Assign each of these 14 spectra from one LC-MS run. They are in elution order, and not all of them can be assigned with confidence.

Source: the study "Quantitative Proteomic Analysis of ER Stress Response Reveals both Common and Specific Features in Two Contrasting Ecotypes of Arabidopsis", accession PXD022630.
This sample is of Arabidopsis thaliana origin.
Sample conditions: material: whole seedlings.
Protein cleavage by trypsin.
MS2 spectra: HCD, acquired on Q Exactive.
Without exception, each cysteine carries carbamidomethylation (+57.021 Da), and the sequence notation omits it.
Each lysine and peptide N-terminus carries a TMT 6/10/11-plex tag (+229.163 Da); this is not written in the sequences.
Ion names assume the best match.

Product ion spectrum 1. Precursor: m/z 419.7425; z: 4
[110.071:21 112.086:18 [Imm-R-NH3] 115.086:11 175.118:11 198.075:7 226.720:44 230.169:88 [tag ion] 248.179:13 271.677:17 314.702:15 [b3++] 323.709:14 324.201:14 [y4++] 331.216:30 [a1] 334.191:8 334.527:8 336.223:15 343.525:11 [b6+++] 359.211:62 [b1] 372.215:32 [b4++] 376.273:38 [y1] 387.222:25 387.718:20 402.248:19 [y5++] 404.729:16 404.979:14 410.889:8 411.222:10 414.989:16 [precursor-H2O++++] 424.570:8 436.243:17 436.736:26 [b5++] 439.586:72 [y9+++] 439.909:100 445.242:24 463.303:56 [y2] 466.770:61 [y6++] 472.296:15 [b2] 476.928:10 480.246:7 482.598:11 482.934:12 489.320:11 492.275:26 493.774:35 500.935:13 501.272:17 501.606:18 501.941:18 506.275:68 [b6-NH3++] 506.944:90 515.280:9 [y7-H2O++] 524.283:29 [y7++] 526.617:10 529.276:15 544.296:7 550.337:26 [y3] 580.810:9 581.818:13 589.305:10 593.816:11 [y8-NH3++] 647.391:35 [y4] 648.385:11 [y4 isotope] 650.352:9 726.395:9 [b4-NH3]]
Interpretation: ELRDERPSSK isolated at M+1, very strong, 99%

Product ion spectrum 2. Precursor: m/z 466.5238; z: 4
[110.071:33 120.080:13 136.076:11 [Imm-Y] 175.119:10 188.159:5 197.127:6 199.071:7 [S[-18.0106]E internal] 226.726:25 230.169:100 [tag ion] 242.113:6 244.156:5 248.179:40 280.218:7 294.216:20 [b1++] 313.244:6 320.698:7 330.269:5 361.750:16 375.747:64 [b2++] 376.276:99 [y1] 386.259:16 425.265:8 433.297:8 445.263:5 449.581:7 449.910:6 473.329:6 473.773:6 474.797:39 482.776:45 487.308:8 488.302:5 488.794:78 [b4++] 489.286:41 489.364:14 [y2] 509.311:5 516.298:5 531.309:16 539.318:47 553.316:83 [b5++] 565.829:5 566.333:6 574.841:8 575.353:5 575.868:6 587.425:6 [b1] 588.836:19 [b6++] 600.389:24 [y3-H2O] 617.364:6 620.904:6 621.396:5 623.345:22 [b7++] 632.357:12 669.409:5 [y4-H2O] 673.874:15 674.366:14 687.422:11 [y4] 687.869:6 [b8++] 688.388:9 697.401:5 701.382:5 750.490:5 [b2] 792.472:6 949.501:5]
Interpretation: KYPEEAS[-18.0106]ELK, weak, 50% / KYPEEASE[-18.0106]LK, weak, 40%

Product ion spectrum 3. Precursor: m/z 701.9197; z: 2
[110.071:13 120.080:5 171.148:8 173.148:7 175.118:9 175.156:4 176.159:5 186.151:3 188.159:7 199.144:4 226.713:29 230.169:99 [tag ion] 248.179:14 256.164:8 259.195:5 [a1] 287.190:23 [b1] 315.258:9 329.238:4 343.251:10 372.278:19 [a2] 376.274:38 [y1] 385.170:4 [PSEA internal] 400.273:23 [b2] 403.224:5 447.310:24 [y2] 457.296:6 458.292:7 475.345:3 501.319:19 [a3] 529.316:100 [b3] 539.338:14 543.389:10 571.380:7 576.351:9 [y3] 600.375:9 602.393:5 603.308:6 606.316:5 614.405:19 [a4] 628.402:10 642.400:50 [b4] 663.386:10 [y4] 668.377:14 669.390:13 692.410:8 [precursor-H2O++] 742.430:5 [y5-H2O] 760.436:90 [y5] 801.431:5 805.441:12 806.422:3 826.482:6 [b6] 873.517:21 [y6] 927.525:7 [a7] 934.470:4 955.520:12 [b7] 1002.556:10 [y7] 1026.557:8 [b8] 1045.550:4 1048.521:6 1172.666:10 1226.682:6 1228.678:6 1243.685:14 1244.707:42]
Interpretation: GLELPSEAK isolated at M+1, very strong, 99%

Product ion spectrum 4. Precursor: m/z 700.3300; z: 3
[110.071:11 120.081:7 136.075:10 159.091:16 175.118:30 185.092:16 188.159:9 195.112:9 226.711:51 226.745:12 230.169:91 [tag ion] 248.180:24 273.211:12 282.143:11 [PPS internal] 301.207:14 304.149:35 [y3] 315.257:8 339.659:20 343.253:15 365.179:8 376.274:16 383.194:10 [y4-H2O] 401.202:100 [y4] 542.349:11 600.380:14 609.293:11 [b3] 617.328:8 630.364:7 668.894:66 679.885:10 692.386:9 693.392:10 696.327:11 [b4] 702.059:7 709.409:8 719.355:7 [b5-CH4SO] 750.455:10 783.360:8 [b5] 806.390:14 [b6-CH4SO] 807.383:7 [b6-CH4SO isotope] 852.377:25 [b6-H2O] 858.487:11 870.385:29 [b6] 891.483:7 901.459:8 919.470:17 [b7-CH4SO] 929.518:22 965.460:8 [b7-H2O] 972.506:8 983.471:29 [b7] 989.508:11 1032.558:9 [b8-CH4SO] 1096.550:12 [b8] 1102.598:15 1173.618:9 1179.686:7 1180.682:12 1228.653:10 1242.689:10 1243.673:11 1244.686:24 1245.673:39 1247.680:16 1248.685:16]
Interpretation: M[+15.9949]MTSSSLLNSN[+0.9840]GSAAPPST, moderate, 75% / M[+15.9949]MTSSSLLN[+0.9840]SNGSAAPPST, very weak, 10% / something else, very weak, 15%

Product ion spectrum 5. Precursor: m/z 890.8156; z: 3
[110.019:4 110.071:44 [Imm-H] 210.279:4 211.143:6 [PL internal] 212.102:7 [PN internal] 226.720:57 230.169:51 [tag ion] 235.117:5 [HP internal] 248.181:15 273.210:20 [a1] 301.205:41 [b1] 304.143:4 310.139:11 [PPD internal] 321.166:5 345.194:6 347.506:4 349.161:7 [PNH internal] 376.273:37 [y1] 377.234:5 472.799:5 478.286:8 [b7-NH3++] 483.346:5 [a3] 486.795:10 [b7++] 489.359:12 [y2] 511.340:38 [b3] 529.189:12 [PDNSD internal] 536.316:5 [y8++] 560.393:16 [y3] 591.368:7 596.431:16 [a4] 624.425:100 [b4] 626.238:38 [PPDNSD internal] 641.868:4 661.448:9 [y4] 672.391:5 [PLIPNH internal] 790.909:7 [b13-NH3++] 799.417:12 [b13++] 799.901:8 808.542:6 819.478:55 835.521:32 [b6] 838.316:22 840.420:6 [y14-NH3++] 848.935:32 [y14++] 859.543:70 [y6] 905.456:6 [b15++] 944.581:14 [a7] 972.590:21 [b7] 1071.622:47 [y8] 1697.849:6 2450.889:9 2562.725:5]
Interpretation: APLIPNHPPDNSDPDPTTAIK isolated at M+2, very strong, 99%

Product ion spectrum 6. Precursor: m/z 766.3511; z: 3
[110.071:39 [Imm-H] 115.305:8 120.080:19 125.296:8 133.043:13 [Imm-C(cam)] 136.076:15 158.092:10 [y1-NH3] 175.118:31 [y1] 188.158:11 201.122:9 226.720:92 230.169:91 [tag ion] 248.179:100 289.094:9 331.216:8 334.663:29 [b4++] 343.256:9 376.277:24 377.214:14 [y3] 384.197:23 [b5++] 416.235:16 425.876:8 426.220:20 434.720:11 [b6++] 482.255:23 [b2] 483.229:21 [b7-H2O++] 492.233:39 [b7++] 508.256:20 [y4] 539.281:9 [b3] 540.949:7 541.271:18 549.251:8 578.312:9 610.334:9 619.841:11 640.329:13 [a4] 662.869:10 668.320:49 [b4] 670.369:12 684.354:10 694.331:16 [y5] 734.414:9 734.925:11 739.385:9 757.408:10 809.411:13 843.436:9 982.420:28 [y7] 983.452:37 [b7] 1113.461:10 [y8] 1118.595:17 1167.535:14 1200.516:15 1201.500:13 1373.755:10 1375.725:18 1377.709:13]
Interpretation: HDGEVTDLSMCQWMTTR isolated at M+1, very strong, 99%

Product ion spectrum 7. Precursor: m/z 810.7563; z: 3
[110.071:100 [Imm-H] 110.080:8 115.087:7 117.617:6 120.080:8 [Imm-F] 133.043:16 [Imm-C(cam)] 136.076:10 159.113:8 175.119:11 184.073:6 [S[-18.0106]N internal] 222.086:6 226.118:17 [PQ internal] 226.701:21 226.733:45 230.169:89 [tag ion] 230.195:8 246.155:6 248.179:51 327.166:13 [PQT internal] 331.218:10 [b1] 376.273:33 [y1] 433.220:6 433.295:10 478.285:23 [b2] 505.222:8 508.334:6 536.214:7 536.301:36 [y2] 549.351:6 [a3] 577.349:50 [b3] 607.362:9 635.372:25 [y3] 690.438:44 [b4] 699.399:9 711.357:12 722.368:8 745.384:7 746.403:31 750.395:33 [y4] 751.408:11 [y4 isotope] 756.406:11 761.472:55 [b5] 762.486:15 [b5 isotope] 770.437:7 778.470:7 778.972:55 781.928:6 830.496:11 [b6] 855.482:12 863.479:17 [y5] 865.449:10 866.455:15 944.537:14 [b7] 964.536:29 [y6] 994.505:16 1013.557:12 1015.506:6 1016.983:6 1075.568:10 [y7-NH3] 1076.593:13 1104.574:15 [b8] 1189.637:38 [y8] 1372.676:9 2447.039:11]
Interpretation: TFVIAS[-18.0106]NCHPQTIDVCK, strong, 90%

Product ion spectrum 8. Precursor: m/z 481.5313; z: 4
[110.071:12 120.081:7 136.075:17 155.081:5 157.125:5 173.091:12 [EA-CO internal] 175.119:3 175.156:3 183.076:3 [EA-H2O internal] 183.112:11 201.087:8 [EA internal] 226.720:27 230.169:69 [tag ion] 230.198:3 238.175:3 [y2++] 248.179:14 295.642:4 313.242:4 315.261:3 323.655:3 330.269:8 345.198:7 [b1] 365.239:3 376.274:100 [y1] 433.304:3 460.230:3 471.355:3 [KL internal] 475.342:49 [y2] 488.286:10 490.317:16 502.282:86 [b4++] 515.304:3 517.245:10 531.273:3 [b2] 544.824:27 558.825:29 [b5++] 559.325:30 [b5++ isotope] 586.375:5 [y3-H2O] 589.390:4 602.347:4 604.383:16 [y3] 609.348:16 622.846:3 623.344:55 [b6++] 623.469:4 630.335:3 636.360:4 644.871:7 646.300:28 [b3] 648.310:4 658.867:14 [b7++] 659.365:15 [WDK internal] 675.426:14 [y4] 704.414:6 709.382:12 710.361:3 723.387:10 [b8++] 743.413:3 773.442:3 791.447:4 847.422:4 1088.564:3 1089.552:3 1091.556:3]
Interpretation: DWDKLEAEVK isolated at M+3, very strong, 99%

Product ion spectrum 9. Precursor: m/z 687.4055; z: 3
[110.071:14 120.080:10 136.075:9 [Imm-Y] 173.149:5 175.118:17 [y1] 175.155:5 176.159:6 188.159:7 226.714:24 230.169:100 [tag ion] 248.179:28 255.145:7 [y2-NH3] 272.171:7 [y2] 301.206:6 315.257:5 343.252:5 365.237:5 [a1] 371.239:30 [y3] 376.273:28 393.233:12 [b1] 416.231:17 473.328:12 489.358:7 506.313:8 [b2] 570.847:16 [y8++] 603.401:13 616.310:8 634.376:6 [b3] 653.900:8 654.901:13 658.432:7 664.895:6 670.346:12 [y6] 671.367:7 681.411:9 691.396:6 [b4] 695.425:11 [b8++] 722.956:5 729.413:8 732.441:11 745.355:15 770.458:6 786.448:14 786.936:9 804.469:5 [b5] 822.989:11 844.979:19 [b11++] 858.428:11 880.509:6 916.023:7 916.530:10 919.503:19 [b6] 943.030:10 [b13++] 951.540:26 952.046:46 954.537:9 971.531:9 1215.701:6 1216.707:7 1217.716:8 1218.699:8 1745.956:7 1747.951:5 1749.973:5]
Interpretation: YLQGLDIKPSDVPR isolated at M+1, strong, 90%

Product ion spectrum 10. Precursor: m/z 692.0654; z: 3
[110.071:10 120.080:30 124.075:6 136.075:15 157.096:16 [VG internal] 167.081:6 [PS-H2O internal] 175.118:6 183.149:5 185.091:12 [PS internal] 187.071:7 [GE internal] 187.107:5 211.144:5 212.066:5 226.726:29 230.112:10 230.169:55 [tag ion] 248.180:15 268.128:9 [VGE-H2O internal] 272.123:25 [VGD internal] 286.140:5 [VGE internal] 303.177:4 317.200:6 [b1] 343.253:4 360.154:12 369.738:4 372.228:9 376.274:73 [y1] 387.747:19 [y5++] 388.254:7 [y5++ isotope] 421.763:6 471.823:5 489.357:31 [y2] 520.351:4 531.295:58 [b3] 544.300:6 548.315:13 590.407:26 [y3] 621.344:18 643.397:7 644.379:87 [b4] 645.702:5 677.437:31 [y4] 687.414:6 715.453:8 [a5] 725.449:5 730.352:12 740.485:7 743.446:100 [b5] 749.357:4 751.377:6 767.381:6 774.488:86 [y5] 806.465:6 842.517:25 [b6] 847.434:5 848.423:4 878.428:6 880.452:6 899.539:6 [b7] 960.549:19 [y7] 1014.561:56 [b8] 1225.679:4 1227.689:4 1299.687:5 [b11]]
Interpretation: SVDIVVGDVGEPSTLK isolated at M+1, very strong, 99%

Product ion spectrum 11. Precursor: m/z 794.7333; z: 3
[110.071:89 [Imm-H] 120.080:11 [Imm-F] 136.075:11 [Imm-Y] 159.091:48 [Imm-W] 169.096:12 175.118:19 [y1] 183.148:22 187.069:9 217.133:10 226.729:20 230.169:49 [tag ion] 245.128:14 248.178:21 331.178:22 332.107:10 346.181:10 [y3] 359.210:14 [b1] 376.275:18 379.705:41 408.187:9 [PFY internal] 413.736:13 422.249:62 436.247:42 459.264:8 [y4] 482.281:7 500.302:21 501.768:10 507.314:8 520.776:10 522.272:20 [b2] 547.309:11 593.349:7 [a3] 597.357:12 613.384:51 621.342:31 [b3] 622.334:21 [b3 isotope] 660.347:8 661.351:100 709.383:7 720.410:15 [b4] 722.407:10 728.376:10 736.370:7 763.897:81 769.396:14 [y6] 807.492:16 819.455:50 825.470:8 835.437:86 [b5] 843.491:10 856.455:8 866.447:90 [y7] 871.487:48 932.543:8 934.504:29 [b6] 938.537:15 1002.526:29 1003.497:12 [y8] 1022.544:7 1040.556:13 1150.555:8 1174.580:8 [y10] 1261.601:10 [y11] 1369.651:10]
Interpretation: EYVVDVWSGNHPFYLGNR isolated at M+1, very strong, 99%

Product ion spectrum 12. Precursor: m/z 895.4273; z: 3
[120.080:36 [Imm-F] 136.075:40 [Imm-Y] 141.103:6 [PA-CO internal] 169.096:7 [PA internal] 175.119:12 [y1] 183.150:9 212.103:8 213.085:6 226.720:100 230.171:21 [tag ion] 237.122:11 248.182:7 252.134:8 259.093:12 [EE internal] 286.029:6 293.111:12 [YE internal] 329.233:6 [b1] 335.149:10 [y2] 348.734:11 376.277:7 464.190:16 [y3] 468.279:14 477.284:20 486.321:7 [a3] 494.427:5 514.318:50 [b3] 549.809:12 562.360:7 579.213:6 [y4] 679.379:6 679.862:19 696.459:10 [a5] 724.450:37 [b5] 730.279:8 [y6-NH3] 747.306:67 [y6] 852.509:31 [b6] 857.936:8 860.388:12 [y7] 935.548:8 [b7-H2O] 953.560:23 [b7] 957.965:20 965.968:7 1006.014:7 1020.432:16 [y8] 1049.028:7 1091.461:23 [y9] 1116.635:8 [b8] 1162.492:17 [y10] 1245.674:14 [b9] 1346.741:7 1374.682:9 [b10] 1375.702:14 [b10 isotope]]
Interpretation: VGQPIQTYEEFAACLPADECR isolated at M+1, very strong, 99%

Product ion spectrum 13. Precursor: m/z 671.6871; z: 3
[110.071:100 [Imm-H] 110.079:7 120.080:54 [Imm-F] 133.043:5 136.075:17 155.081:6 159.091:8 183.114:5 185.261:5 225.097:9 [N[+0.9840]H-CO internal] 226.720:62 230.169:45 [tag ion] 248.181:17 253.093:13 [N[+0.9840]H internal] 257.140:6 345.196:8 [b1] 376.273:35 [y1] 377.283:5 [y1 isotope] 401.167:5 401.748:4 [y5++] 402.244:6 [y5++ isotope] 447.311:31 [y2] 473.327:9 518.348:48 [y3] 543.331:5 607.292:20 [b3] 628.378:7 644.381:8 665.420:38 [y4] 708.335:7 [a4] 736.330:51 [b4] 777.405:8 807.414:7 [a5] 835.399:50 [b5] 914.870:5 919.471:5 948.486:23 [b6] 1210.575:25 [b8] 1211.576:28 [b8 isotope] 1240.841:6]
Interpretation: DFDEVLFN[+0.9840]HFAAK isolated at M+1, strong, 90%

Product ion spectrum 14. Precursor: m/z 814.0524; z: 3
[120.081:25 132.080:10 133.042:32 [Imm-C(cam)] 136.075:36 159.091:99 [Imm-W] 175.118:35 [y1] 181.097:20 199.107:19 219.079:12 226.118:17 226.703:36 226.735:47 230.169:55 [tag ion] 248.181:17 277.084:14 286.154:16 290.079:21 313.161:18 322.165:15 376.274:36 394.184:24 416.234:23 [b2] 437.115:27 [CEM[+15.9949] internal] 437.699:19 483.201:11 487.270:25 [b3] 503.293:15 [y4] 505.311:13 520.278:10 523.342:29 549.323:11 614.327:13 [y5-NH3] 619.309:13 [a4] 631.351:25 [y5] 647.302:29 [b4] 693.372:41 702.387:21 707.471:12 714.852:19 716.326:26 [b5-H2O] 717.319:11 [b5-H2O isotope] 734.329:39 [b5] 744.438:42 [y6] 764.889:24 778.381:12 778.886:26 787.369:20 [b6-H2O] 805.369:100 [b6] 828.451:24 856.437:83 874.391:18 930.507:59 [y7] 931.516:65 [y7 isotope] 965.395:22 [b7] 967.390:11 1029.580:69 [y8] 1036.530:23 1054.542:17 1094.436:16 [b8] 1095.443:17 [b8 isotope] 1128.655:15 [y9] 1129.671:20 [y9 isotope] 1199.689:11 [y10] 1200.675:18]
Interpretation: DAACSACEM[+15.9949]AVVWIQSQLR, very strong, 99%